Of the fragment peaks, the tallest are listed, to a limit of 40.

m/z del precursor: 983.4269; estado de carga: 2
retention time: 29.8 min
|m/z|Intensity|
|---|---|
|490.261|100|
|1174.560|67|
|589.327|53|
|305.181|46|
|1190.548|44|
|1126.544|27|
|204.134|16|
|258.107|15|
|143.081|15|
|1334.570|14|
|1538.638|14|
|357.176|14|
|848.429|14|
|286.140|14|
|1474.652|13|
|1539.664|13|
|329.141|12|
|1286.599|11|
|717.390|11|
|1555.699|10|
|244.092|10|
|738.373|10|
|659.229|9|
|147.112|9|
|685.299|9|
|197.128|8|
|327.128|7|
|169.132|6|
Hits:
* AAVDAGM[+15.9949]C[+57.0215]PNDMQVGQTGK	98%
Modified residues: oxidation on M7 and carbamidomethylation on C8 | Formula: C77H128N24O30S3 | Calculated monoisotopic mass: 1964.8390 Da | Precursor error: +0.1 ppm | Order not fixed by the main ion series: V3-D4, G6-M7, P9-D11, G15-Q16
Explained peaks: 143.081 is b2 | 147.112 is y1 | 204.134 is y2 | 244.092 is int(DAG) | 286.140 is int(AVD) | 305.181 is y3 | 327.128 is int(PND) | 357.176 is b4 | 490.261 is y5 | 589.327 is y6 | 685.299 is int(PNDMQV) | 717.390 is y7 | 848.429 is y8 | 1174.560 is y11 | 1334.570 is y12 | 1538.638 is y14

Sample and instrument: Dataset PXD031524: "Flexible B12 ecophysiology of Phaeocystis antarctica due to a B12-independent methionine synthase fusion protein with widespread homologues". The analysed material came from Phaeocystis antarctica. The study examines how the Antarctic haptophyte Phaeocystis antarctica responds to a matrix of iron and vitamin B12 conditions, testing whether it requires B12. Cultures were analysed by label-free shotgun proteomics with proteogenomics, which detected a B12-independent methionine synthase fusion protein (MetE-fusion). Protein cleavage by trypsin. MS/MS acquired on Q Exactive.